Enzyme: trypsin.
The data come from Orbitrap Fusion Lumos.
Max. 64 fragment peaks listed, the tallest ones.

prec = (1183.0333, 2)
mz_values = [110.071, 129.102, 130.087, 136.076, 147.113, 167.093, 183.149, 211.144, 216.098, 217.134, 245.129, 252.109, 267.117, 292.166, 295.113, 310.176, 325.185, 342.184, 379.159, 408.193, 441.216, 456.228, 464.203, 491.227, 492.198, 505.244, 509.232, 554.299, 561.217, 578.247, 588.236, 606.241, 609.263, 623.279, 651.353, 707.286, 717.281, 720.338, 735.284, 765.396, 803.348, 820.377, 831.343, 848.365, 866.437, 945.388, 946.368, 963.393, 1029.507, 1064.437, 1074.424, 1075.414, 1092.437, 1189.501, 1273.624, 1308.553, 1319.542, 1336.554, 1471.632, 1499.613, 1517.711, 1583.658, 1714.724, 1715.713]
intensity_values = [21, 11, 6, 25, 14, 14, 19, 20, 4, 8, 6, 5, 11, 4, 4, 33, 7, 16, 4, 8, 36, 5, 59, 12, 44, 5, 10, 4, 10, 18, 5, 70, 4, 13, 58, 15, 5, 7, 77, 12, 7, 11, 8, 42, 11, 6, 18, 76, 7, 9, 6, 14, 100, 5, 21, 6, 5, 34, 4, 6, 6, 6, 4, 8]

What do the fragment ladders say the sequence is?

In neutral form, the 2+ precursor at m/z 1183.0333 has a mass of 2364.052 Da.

Take water plus a proton (19.018) as the start and read the y series from the C-terminus:
y1 147.113: +128.095 = K
y2 310.176: +163.063 = Y
y3 441.216: +131.040 = M
y4 554.299: +113.083 = L/I
y5 651.353: +97.054 = P
y6 765.396: +114.043 = N
y7 866.437: +101.041 = T
y8 1029.507: +163.070 = Y
y10 1273.624: +244.117 = a gap that fits F + P, or L/I + M (order open)
y12 1517.711: +244.087 = a gap that fits D + E, or M(+15.99) + P (order open)
Interval from the last y ion to the full peptide (MH+): 847.35 = an unresolved gap

Stepping through the b ions from the N-terminus, beginning from a proton (1.007):
b? 492.198: +491.191 = an unresolved gap
b? 606.241: +114.043 = N
b? 735.284: +129.043 = E
b? 848.365: +113.081 = L/I
b? 963.393: +115.028 = D
b? 1092.437: +129.044 = E
b? 1189.501: +97.064 = P
b? 1336.554: +147.053 = F
b? 1499.613: +163.059 = Y

The steps fix (491.191 Da)NELDEPFYTNPLMYK, where a mass stands for residues that they leave open. L stands for leucine or isoleucine, which have the same mass.

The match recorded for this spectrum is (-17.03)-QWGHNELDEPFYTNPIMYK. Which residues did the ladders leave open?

(-17.03)-QWGH weighs 491.192, for the gap of 491.191.
Whole peptide: calculated 2364.052 Da, measured 2364.052.

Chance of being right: 0.99
Fragment assignments:
m/z 110.071: Imm-H
m/z 129.102: y1-H2O
m/z 130.087: y1-NH3
m/z 136.076: Imm-Y
m/z 147.113: y1
m/z 183.149: int. PI-CO
m/z 211.144: int. PI
m/z 216.098: int. TN
m/z 217.134: int. PF-CO
m/z 245.129: int. PF
m/z 252.109: int. HN
m/z 267.117: int. MY-CO
m/z 292.166: y2-H2O
m/z 295.113: int. MY
m/z 310.176: y2
m/z 325.185: int. NPI
m/z 342.184: int. PIM
m/z 379.159: int. YTN
m/z 408.193: int. PFY
m/z 441.216: y3
m/z 456.228: int. NPIM
m/z 464.203: a4
m/z 492.198: b4
m/z 505.244: int. PIMY
m/z 554.299: y4
m/z 578.247: a5
m/z 588.236: b5-H2O
m/z 606.241: b5
m/z 623.279: int. PFYTN
m/z 651.353: y5
m/z 707.286: a6
m/z 720.338: int. PFYTNP
m/z 735.284: b6
m/z 765.396: y6
m/z 820.377: a7
m/z 831.343: b7-NH3
m/z 848.365: b7
m/z 866.437: y7
m/z 945.388: b8-H2O
m/z 946.368: b8-NH3
m/z 963.393: b8
m/z 1029.507: y8
m/z 1064.437: a9
m/z 1074.424: b9-H2O
m/z 1075.414: b9-NH3
m/z 1092.437: b9
m/z 1189.501: b10
m/z 1273.624: y10
m/z 1319.542: b11-NH3
m/z 1336.554: b11
m/z 1471.632: a12
m/z 1499.613: b12
m/z 1517.711: y12
m/z 1714.724: b14
m/z 1715.713: b14 isotope